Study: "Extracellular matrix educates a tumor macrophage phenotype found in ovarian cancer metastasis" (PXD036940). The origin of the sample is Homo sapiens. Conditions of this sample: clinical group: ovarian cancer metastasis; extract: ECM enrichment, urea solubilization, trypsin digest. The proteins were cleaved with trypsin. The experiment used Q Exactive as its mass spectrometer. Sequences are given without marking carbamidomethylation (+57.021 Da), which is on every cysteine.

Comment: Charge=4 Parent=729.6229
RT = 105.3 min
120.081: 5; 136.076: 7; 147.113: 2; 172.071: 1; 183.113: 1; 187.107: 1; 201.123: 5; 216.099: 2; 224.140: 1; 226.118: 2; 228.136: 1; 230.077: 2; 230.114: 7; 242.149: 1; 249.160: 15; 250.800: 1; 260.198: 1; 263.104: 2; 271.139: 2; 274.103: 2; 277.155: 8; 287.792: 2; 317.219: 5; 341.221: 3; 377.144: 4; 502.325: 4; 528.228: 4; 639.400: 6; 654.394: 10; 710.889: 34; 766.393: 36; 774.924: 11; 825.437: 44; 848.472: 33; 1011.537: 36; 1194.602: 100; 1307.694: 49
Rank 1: IYFDNLQSGEVTQLLNTMGHHTVGLK
Estimated confidence: fairly high, 90%
Other candidates: none close
Mods: none
Bond coverage: 12 of 25
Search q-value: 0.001
Source protein: Neuroblast differentiation-associated protein AHNAK (AHNAK, Q09666)
Measured neutral mass: 2914.462 Da
Peptide ends: one end was not made by the enzyme
Fragment annotation:
m/z 120.081: Imm-F
m/z 136.076: Imm-Y
m/z 147.113: y1
m/z 183.113: VT-H2O internal
m/z 201.123: VT internal
m/z 216.099: QS internal
m/z 228.136: NL internal
m/z 230.077: DN internal
m/z 230.114: TQ internal
m/z 242.149: LQ internal
m/z 249.160: a2
m/z 260.198: y2
m/z 263.104: FD internal
m/z 274.103: SGE internal
m/z 277.155: b2
m/z 317.219: y3
m/z 341.221: LLN internal
m/z 377.144: FDN internal
m/z 654.394: y6
m/z 710.889: y13^2
m/z 766.393: y14-NH3^2
m/z 774.924: y14^2
m/z 825.437: y15^2
m/z 848.472: y8
m/z 1011.537: y19^2
m/z 1194.602: y11
m/z 1307.694: y12